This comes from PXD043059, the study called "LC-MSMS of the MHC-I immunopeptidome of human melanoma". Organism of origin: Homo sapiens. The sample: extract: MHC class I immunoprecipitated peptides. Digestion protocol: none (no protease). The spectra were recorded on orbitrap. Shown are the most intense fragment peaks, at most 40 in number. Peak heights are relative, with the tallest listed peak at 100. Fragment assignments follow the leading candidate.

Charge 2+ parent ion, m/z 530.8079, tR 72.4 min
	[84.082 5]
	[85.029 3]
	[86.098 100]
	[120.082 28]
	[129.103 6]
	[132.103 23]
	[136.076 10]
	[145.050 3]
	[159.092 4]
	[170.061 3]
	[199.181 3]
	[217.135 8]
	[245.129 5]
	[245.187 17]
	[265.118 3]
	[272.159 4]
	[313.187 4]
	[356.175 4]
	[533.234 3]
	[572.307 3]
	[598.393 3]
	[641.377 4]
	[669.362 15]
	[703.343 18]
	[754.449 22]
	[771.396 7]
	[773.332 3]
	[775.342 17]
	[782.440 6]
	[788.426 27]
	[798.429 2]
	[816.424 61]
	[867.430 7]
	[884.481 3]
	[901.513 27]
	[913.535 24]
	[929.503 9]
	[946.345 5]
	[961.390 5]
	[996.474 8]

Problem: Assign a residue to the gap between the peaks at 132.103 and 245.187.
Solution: For a gap of 113.084, the match is leucine or isoleucine (L/I), with residue mass 113.084.

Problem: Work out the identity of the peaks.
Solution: 84.082 -> imm(K-NH3), 86.098 -> imm(L/I), 120.082 -> imm(F), 132.103 -> y1, 217.135 -> a2, 245.129 -> b2, 245.187 -> y2, 313.187 -> int. PSK, 669.362 -> int. PSKQDI, 703.343 -> b6, 788.426 -> a7, 816.424 -> b7, 901.513 -> a8, 913.535 -> y8, 929.503 -> b8

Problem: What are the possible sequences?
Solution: FPSKQDILL
Certainty: near certain, 99%

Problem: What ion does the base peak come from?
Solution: The m/z 86.098 peak is imm(L/I), meaning the immonium ion of leucine or isoleucine.